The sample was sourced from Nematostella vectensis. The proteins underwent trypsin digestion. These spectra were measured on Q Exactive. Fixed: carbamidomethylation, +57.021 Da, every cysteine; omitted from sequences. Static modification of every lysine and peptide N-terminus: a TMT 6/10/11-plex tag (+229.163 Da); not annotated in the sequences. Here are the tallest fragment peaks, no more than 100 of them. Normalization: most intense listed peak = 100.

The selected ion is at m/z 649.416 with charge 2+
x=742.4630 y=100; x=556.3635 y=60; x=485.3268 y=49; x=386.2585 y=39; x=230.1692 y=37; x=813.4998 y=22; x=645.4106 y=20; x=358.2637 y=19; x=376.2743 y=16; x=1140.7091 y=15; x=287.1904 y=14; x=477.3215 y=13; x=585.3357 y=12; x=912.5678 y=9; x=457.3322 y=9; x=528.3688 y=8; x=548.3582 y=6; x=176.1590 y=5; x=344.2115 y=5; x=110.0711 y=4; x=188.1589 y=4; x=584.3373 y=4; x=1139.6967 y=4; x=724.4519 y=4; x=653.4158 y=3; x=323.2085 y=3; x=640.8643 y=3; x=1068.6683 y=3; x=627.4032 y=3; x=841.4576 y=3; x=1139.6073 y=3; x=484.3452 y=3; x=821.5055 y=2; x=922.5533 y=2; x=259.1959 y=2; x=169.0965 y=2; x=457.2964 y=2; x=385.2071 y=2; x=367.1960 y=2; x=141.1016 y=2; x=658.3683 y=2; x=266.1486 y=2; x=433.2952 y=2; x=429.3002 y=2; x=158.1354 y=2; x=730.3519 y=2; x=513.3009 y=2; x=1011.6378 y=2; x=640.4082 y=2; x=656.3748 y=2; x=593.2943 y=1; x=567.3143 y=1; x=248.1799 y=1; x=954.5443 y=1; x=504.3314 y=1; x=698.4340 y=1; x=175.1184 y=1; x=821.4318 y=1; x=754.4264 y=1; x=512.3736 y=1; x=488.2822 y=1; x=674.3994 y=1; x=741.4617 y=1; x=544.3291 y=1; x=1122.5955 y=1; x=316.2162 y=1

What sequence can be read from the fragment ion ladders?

The precursor sits at m/z 649.416 with charge 2+, so the neutral mass is 1296.817 Da.

Stepping through the y ions from the C-terminus, beginning from water plus a proton (19.018):
y1 376.2743: +357.2565 = K(+229.16)
y2 477.3215: +101.0472 = T
y3 548.3582: +71.0367 = A
y4 645.4106: +97.0524 = P
y5 742.4630: +97.0524 = P
y6 813.4998: +71.0368 = A
y7 912.5678: +99.0680 = V
y8 1011.6378: +99.0700 = V
The gap from the last y ion to the whole peptide (MH+) is 286.19, which corresponds to G with the terminal +229.16

Here is the b series, read from the N-terminus and starting from a proton (1.007):
b1 287.1904: +286.1831 = G with the terminal +229.16
b2 386.2585: +99.0681 = V
b3 485.3268: +99.0683 = V
b4 556.3635: +71.0367 = A
b5 653.4158: +97.0523 = P
b7 821.5055: +168.0897 = possibly A + P (order not shown)
b8 922.5533: +101.0478 = T
The whole peptide (MH+ - H2O) lies 357.26 above the last b ion, matching K(+229.16)

The peptide matched here is GVVAPPATK; its mass is calculated as 1296.817 Da.

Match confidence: confident, 99%
Identified fragments: internal-AP-CO at 141.1016, internal-AP at 169.0965, tag ion at 230.1692, a1 at 259.1959, internal-APP at 266.1486, b1 at 287.1904, y4^2 at 323.2085, a2 at 358.2637, internal-PPAT at 367.1960, y1 at 376.2743, b2 at 386.2585, a3 at 457.3322, y2 at 477.3215, b3 at 485.3268, a4 at 528.3688, y3 at 548.3582, b4 at 556.3635, y4-H2O at 627.4032, prec-H2O^2 at 640.4082, y4 at 645.4106, b5 at 653.4158, y5-H2O at 724.4519, y5 at 742.4630, y6 at 813.4998, b7 at 821.5055, y7 at 912.5678, b8 at 922.5533, y8 at 1011.6378